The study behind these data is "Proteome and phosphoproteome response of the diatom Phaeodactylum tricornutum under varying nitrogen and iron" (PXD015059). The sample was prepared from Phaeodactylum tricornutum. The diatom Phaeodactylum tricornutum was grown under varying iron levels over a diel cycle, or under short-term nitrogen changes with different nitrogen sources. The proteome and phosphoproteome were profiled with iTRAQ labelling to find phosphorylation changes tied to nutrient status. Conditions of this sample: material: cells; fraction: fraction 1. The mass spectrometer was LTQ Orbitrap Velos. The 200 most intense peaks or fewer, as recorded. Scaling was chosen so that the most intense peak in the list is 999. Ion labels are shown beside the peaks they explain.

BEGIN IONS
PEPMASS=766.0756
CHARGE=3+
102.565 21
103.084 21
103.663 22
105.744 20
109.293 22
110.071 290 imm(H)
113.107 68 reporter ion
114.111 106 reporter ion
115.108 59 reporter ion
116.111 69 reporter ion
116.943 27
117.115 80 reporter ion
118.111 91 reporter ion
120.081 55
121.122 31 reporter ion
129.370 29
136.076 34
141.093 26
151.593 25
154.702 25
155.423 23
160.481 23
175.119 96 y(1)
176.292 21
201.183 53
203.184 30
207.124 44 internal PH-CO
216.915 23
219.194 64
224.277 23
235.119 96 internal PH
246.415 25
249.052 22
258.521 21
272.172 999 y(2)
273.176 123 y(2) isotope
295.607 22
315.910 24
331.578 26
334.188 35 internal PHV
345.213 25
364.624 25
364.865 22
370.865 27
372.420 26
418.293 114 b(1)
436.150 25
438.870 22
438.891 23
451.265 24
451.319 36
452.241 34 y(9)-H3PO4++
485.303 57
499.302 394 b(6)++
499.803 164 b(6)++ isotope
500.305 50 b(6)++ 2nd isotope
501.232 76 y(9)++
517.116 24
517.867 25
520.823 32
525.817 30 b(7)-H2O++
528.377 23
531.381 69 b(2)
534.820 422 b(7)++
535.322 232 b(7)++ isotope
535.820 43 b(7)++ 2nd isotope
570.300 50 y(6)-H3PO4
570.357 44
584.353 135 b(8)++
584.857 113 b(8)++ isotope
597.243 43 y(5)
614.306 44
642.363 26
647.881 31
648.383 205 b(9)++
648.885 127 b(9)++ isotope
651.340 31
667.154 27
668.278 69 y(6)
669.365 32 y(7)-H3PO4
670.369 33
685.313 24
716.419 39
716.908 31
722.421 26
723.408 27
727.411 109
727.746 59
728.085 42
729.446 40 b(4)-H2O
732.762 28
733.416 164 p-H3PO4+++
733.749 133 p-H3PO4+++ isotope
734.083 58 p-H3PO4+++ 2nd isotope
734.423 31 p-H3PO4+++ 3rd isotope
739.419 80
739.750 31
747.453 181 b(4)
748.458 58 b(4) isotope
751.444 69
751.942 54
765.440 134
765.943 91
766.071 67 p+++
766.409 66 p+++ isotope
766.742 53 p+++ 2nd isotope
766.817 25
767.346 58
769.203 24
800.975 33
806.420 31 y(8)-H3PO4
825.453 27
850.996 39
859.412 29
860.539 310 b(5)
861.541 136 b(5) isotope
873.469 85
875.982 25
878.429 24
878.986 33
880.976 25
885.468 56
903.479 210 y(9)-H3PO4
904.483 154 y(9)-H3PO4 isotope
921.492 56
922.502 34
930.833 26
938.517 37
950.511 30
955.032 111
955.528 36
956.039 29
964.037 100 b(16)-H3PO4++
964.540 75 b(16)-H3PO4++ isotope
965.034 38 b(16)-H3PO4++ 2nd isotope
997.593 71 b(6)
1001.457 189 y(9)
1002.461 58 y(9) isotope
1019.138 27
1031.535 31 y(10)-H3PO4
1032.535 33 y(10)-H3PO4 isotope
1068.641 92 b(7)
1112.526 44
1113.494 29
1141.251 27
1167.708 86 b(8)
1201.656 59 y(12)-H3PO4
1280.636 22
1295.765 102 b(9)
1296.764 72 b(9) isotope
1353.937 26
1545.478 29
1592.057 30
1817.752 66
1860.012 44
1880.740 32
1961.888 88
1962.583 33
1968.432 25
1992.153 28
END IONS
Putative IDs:
- (+304.21)-LLSELHAVQPHVAGST(+79.97)PR, 95%
- (+304.21)-LLSELHAVQPHVAGS(+79.97)TPR, 5%
The fragments leave the site open.
Modifications: an iTRAQ 8-plex tag on the N-terminus and phosphorylation on T16
Explained intensity: 67%
Bonds covered: 12 of 17
Measured neutral mass: 2295.205 Da
Residues whose order the peaks leave open: S3-E4, P10-V12, G14-T16